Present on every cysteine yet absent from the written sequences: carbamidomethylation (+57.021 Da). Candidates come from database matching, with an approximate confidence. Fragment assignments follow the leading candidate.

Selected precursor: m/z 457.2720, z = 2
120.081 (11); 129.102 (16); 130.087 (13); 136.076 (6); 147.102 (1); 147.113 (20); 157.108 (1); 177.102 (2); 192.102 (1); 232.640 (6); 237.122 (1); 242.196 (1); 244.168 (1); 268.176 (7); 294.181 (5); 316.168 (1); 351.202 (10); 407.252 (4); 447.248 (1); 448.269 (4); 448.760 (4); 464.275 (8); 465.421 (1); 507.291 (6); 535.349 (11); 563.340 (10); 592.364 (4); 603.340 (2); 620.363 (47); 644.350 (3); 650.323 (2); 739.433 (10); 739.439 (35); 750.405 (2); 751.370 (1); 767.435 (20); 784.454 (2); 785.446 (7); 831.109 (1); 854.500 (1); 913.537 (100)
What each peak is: y1 +K = 147.113, y2 +F = 294.181, y3 +G = 351.202, y5 +GV = 507.291, y6 +H = 644.350, b3 +RLH = 407.252, b4 +G = 464.275, b4(2+) = 232.640, b5 +V = 563.340, b6 +G = 620.363, b7 +F = 767.435, y1-H2O = 129.102, y1-NH3 = 130.087, b4-NH3 = 447.248, b6-NH3 = 603.340, b7-NH3 = 750.405, a2 = 242.196, a5 = 535.349, a6 = 592.364, a7 = 739.433, prec-H2O(2+) = 448.269, prec-NH3(2+) = 448.760, prec = 913.537, immonium F = 120.081
Interpretation: RLHGVGFK
Conf.: 99%
Modifications: none
Molecular formula: C42H68N14O9
Precursor mass error: +0.1 ppm
Matched intensity: 81%
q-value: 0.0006
Neutral mass: 912.529 Da
Order not shown by the fragments: R1-L2

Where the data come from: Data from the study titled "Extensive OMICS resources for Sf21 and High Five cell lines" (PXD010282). Organisms in this study: Spodoptera frugiperda and Trichoplusia ni. Recorded for this sample: strain: High Five; material: cells; extract: tryptic peptides, high pH reversed-phase prefractionated; method: MaxQuant Andromeda peak list, HCD FTMS. Digestion of the proteins employed trypsin. Fragments with a clear isotope pattern were recalculated as singly charged ions.